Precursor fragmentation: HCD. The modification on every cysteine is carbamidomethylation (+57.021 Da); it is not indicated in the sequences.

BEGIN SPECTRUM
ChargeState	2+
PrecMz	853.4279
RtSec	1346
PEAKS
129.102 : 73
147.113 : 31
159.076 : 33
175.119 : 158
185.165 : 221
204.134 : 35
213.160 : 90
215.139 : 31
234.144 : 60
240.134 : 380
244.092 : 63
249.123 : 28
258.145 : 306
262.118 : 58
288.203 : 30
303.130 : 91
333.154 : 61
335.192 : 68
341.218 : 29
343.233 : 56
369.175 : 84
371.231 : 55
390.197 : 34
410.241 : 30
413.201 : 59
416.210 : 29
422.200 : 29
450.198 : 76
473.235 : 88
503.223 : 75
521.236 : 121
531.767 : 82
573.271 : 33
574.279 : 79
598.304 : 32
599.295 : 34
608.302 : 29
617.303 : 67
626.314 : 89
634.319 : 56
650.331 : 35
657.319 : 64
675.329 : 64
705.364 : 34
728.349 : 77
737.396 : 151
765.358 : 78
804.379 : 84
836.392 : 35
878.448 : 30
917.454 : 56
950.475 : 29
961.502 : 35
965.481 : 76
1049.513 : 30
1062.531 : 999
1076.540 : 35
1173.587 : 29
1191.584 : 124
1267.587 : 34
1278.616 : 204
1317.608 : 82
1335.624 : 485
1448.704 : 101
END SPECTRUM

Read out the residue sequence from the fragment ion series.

The precursor appears at m/z 853.4279 with charge 2+; its neutral mass is 1704.841 Da.

y series, read from the C-terminus, starting from water plus a proton (19.018):
y1 147.113: +128.095 = K
y2 234.144: +87.031 = S
y3 335.192: +101.048 = T
y ion 650.331: +315.139 = a gap that may be E + W (this step gives no order)
y ion 765.358: +115.027 = D
y ion 878.448: +113.090 = L/I
y ion 965.481: +87.033 = S
y ion 1062.531: +97.050 = P
y ion 1191.584: +129.053 = E
y ion 1278.616: +87.032 = S
y ion 1335.624: +57.008 = G
y ion 1448.704: +113.080 = L/I
Going from the last y ion to the whole peptide (MH+): 257.14 = a gap that may be E + K, or R + T (this step gives no order)

Here is the b series, read from the N-terminus and starting from a proton (1.007):
b2 159.076: +158.069 = a gap that may be A + S, or G + T (this step gives no order)
b3 258.145: +99.069 = V
b4 371.231: +113.086 = L/I

From these steps alone: [158.069]VLGSEPSLD[315.139]TSK. Each L may be isoleucine.

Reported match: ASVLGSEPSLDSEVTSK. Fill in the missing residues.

- AS: calculated 158.069, observed 158.069
- SEV: calculated 315.143, observed 315.139
The whole peptide comes to 1704.842 Da, against 1704.841 measured.

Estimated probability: 0.99
Annotated peaks: 129.102: y1-H2O | 147.113: y1 | 159.076: b2 | 185.165: int VL-CO | 213.160: int VL | 234.144: y2 | 240.134: b3-H2O | 258.145: b3 | 335.192: y3 | 343.233: a4 | 371.231: b4 | 410.241: b5-H2O | 413.201: int PSLD | 531.767: y10 2+ | 626.314: b7-H2O | 650.331: y6 | 765.358: y7 | 878.448: y8 | 965.481: y9 | 1062.531: y10 | 1191.584: y11 | 1278.616: y12 | 1317.608: y13-H2O | 1335.624: y13 | 1448.704: y14